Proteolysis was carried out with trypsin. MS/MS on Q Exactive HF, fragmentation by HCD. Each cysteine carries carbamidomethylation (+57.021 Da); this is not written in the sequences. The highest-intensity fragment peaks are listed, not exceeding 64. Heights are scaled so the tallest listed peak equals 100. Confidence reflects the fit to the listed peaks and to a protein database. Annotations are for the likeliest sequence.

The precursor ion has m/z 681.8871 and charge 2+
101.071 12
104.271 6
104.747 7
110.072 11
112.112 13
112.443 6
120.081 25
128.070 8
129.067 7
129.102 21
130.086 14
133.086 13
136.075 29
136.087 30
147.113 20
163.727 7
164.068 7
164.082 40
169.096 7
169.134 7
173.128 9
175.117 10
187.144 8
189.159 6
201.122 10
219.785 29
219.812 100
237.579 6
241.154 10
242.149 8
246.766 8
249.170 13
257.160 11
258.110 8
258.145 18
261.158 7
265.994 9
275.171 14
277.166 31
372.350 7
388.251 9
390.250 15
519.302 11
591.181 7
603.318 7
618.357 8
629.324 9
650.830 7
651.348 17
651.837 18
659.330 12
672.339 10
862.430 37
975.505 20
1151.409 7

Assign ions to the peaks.
imm Q at 101.071, imm H at 110.072, y1-18 at 129.102, y1-17 at 130.086, a1 at 136.087, y1 at 147.113, b1 at 164.082, a2 at 249.170, y2-18 at 257.160, y2-17 at 258.145, y2 at 275.171, b2 at 277.166, y3 at 388.251, b3 at 390.250, b5 at 618.357, b7 at 862.430, b8 at 975.505

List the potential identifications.
(+26.02)-HLLEVEDLLQK
Estimated confidence: 90%
Other candidates: none

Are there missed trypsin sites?
There are none.

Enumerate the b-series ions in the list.
b1, b2, b3, b5, b7 and b8.

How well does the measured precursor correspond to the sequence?
The calculated m/z is 681.8850, so the error is +3.1 ppm.

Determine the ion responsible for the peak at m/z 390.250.
The signal at m/z 390.250 corresponds to b3, namely the first 3 residues (HLL), charge 1+.